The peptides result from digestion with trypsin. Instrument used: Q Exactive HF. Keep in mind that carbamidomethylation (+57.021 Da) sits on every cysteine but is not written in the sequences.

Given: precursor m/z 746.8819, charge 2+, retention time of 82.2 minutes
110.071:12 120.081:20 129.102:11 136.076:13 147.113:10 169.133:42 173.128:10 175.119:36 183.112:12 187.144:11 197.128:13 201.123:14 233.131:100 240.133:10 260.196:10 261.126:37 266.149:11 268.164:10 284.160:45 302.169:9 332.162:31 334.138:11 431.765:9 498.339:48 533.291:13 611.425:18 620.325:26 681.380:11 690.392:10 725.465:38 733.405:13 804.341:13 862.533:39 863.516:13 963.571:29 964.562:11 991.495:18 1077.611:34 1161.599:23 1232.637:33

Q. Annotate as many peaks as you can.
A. 147.113 y1, 260.196 y2, 533.291 y5, 620.325 y6, 733.405 y7, 991.495 y9, 1161.599 y11, 1232.637 y12, 261.126 b2, 332.162 b3, 129.102 y1-H2O, 197.128 b2-CH4SO, 268.164 b3-CH4SO, 233.131 a2

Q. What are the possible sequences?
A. M[Oxidation]IAGLEEISSGELK
Assignment confidence: 99%

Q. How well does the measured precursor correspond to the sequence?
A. Since the calculated m/z is 746.8818, the error works out to +0.1 ppm.

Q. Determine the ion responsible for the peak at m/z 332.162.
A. That peak, m/z 332.162, is b3: the first 3 residues (MIA), charge 1+.

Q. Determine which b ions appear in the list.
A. b2 and b3.